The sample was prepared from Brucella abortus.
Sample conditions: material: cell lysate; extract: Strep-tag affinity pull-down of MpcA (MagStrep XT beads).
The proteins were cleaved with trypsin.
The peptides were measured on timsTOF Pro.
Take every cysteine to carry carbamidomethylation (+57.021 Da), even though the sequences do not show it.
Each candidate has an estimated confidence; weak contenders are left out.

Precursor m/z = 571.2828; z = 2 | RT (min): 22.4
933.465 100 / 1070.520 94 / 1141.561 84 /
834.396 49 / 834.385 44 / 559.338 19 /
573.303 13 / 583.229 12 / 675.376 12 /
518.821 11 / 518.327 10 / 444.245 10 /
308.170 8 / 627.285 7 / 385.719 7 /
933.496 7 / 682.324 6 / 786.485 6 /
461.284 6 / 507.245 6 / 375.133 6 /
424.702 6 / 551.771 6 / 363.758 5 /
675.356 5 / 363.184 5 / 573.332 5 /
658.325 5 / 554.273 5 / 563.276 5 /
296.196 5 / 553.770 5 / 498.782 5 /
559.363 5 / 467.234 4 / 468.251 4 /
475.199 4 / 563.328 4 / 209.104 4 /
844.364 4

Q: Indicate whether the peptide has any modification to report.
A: No modification to report.

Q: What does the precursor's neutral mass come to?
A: Mass (neutral) 1140.551 Da, computed as (m/z − 1.00728) × 2.

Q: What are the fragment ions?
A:
b2: 209.104
b3: 308.170
internal VCD: 375.133
y7²⁺: 467.234
y4: 559.338
b5: 583.229
y6: 834.396
y7: 933.465
y8: 1070.520
precursor: 1141.561

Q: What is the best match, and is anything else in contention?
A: AHVCDVWVR
Confidence in the match: almost certain, 99%

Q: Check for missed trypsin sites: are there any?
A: Count: 0.

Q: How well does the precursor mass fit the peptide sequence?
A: Taking 571.2822 as the calculated m/z, the error equals +1.0 ppm.

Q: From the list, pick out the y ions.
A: y4, y6, y7 and y8.

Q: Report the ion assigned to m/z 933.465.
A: That's y7 at m/z 933.465, in other words the last 7 residues (VCDVWVR), charge 1+.